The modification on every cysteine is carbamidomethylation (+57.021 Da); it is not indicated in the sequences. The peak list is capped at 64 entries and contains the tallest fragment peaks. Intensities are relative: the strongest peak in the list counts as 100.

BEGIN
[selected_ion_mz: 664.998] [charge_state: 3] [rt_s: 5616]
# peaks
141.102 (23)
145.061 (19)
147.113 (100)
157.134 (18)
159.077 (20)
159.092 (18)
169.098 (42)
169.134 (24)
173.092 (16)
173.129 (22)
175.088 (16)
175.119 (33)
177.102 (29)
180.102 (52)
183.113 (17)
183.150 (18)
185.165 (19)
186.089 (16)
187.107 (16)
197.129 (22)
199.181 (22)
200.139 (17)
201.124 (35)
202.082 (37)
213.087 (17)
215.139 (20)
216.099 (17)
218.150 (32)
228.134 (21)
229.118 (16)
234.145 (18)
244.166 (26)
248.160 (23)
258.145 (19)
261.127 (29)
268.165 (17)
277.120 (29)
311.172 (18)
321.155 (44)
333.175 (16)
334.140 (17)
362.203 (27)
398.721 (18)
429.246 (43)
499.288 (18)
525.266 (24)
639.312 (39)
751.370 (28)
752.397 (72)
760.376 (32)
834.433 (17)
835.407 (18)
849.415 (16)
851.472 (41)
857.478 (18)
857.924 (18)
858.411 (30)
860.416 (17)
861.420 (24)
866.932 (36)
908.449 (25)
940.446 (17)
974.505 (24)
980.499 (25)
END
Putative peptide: IM[Oxidation]NVIGEPIDERGPIASK with a calcium ion in place of two protons (+37.947 Da); the site is not settled, probability 35%
What each peak is:
mz,ion
147.113,y1
234.145,y2
857.478,y8
429.246,y8 2+
760.376,y14 2+
866.932,y16 2+
940.446,y17 2+
261.127,b2
201.124,y4-NH3 2+
751.370,y14-H2O 2+
857.924,y16-H2O 2+
858.411,y16-NH3 2+
908.449,y17-CH4SO 2+
197.129,b2-CH4SO
311.172,b3-CH4SO
268.165,internal-GPI

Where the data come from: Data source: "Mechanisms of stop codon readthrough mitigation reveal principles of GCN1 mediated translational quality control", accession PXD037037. Species listed for the study: Caenorhabditis elegans and Homo sapiens. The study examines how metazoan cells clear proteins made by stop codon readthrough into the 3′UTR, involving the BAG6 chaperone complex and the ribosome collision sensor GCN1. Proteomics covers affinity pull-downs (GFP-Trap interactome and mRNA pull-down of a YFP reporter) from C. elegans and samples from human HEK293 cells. Digestion enzyme: trypsin. For these measurements the instrument was Q Exactive HF and fragmentation was done by HCD.